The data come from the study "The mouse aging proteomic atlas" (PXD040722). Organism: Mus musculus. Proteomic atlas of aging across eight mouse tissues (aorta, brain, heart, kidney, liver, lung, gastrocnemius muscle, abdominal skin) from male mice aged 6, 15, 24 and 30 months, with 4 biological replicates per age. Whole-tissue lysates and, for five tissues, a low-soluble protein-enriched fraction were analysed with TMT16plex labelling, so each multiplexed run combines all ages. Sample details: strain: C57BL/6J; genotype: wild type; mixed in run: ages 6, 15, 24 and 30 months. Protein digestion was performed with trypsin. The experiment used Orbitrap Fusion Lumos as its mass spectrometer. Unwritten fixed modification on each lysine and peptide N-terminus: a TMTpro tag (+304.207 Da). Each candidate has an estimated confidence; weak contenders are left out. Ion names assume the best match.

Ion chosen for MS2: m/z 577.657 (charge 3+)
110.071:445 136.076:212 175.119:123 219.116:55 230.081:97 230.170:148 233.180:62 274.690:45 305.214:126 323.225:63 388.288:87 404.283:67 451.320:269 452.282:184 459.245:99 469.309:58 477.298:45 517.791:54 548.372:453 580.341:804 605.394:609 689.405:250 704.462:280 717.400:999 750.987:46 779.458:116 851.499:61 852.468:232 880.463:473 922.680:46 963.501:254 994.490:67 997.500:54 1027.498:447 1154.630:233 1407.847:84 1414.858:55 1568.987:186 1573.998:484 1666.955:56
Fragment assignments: 451.32 -> y1 +K | 548.37 -> y2 +P | 274.69 -> y2^2+ | 605.39 -> y3 +G | 704.46 -> y4 +V | 851.50 -> y5 +M[Oxidation] | 452.28 -> b1 +F | 580.34 -> b2 +Q | 717.40 -> b3 +H | 880.46 -> b4 +Y | 1027.50 -> b5 +M[Oxidation] | 963.50 -> b5-64 | 689.41 -> a3 | 852.47 -> a4 | 110.07 -> imm H | 136.08 -> imm Y | 305.21 -> tag ion
Peptide call: FQHYM[Oxidation]VGPK
P(correct): 0.99
Mods: oxidation on M5 | Calculated monoisotopic mass: 1729.9471 Da | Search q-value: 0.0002 | From protein: Indolethylamine N-methyltransferase (Inmt, P40936) | Species: Mus musculus | Neutral mass: 1729.949 Da